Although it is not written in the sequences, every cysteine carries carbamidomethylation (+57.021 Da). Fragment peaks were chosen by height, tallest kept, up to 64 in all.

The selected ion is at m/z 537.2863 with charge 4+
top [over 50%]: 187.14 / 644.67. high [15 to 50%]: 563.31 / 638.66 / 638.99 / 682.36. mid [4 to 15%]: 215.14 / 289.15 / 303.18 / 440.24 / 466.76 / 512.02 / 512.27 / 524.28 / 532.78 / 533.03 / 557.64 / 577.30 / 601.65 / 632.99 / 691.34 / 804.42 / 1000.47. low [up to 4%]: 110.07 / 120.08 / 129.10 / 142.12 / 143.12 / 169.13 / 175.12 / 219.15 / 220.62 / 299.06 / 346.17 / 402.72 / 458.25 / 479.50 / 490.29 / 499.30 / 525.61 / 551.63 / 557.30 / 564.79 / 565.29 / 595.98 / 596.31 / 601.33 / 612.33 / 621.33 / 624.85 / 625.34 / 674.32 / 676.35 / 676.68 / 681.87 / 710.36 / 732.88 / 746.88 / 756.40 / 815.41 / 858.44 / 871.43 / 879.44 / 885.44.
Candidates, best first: {"TLEDLRKNEDKLNHHQR": "99%"}
Modified residues: none
Calculated mass: 2145.1039 Da
Precursor mass error: +5.7 ppm
Share of listed intensity explained: 73%
Bonds covered: 13 of 16
Residues whose order the peaks leave open: R6-E9
Assignments: 110.07 (imm H); 175.12 (y_1); 187.14 (a_2); 215.14 (b_2); 220.62 (y_3²⁺); 289.15 (y_4²⁺); 303.18 (y_2); 346.17 (y_5²⁺); 402.72 (y_6²⁺); 440.24 (y_3); 458.25 (y_7-NH3²⁺); 466.76 (y_7²⁺); 512.02 (y_16⁴⁺); 512.27 (y_16⁴⁺+i); 524.28 (y_8²⁺); 525.61 (y_12³⁺); 532.78 (prec-H2O⁴⁺); 533.03 (prec-NH3⁴⁺); 563.31 (y_13³⁺); 577.30 (y_4); 601.65 (y_14³⁺); 644.67 (y_15³⁺); 674.32 (y_5-NH3); 682.36 (y_16³⁺); 691.34 (y_5); 804.42 (y_6)

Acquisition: The biological source of the sample is Homo sapiens. The peptides come from proteins digested with trypsin. Ion dissociation was performed by HCD.